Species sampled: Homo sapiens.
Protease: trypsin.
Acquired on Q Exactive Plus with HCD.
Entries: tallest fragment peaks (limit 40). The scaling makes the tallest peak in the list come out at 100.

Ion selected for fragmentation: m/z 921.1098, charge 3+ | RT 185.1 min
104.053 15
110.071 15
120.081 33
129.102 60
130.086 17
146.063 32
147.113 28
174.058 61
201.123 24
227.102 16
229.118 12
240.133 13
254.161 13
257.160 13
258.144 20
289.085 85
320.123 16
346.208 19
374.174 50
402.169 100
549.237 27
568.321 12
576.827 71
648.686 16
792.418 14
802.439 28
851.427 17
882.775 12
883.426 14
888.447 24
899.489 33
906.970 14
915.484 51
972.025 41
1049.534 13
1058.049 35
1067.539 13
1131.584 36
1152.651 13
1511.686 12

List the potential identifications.
(ac)-MDLFGDLPEPERS(ph)PRPAAGKEAQK
P(correct): 99%

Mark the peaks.
104.053 imm M; 120.081 imm F; 129.102 y1-H2O; 130.086 y1-NH3; 146.063 a1; 147.113 y1; 174.058 b1; 201.123 int DL-CO; 227.102 int PE; 229.118 int DL; 240.133 int PAA; 254.161 int PR; 257.160 y2-H2O; 258.144 y2-NH3; 289.085 b2; 320.123 int FGD; 346.208 y3; 374.174 a3; 402.169 b3; 549.237 b4; 576.827 y11 2+; 802.439 y8; 851.427 y15 2+; 888.447 prec-H3PO4 3+; 899.489 y9; 915.484 y17-H3PO4 2+; 972.025 y18-H3PO4 2+; 1058.049 y20-H3PO4 2+; 1131.584 y21-H3PO4 2+; 1152.651 y11; 1511.686 b13-H3PO4

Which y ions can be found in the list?
y1, y3, y8, y9, y11 and y15.

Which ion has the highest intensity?
m/z 402.169 is labelled b3, which refers to the first 3 residues (MDL), charge 1+.

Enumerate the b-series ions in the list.
b1, b2, b3 and b4.